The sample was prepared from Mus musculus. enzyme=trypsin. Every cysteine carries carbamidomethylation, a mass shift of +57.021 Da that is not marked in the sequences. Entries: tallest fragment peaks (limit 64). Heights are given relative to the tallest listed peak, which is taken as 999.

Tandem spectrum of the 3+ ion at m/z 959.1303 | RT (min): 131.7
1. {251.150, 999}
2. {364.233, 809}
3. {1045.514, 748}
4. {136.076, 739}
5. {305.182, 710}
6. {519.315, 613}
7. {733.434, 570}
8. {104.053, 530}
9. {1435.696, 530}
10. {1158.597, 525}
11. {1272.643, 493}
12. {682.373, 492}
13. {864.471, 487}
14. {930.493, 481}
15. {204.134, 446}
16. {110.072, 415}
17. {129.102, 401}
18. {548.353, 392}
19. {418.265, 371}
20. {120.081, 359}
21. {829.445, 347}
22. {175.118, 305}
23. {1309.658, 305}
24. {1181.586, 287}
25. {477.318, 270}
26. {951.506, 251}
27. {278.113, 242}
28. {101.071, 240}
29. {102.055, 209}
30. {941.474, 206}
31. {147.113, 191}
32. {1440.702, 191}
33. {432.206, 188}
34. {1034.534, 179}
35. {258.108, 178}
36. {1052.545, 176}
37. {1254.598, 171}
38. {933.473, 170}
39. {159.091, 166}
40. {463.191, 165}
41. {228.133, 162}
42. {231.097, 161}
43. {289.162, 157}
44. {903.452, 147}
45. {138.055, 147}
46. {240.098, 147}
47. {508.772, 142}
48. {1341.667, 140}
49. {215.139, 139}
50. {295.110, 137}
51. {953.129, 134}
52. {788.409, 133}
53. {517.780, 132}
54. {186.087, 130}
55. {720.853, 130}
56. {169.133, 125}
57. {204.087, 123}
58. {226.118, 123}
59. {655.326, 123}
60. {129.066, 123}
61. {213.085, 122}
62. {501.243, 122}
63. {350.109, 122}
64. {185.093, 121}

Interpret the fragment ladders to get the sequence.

A precursor at m/z 959.1303 with charge 3+ means a neutral mass of 2874.369 Da.

From the C-terminus, the y series, with water plus one proton (19.018) as its origin:
y1 147.113: +128.095 = K
y2 204.134: +57.021 = G
y3 305.182: +101.048 = T
y4 418.265: +113.083 = L/I
y5 519.315: +101.050 = T
y6 682.373: +163.058 = Y
y7 829.445: +147.072 = F
y8 930.493: +101.048 = T
y9 1045.514: +115.021 = D
y10 1158.597: +113.083 = L/I
y11 1272.643: +114.046 = N
y12 1435.696: +163.053 = Y
Intact peptide (MH+) less the final y ion: 1439.68 = a gap, not read here

The b series is read from the N-terminus and starts from a proton (1.007):
b2 251.150: +250.143 = a gap that may be H + L/I (this step gives no order)
b3 364.233: +113.083 = L/I
b4 477.318: +113.085 = L/I
b5 548.353: +71.035 = A
b7 733.434: +185.081 = a gap that may be A + N, or G + Q (this step gives no order)
b8 864.471: +131.037 = M
b9 951.506: +87.035 = S
b10 1052.545: +101.039 = T
b11 1181.586: +129.041 = E
b12 1309.658: +128.072 = Q
b13 1440.702: +131.044 = M

That gives <250.143>LLA<185.081>MSTEQMYNLDTFYTLTGK; these steps do not settle the rest. I and L are not distinguished.

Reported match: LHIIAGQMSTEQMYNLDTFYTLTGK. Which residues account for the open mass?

- LH: calculated 250.143, observed 250.143
- GQ: calculated 185.080, observed 185.081
The peptide's calculated mass is 2874.393 Da.

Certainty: good
Peak labels: {"101.071": "Q immonium", "102.055": "E immonium", "104.053": "M immonium", "110.072": "H immonium", "120.081": "F immonium", "129.066": "internal-AG", "129.102": "y1-H2O", "136.076": "Y immonium", "147.113": "y1", "186.087": "internal-GQ", "204.134": "y2", "213.085": "internal-TE-H2O", "215.139": "internal-TL", "228.133": "internal-NL", "231.097": "internal-TE", "240.098": "internal-EQ-H2O", "251.150": "b2", "258.108": "internal-EQ", "278.113": "internal-YN", "295.110": "internal-MY", "305.182": "y3", "364.233": "b3", "418.265": "y4", "477.318": "b4", "517.780": "b10-H2O(2+)", "519.315": "y5", "548.353": "b5", "655.326": "b12(2+)", "682.373": "y6", "720.853": "b13(2+)", "733.434": "b7", "829.445": "y7", "864.471": "b8", "930.493": "y8", "951.506": "b9", "953.129": "p-H2O(3+)", "1034.534": "b10-H2O", "1045.514": "y9", "1052.545": "b10", "1158.597": "y10", "1181.586": "b11", "1272.643": "y11", "1309.658": "b12", "1435.696": "y12", "1440.702": "b13"}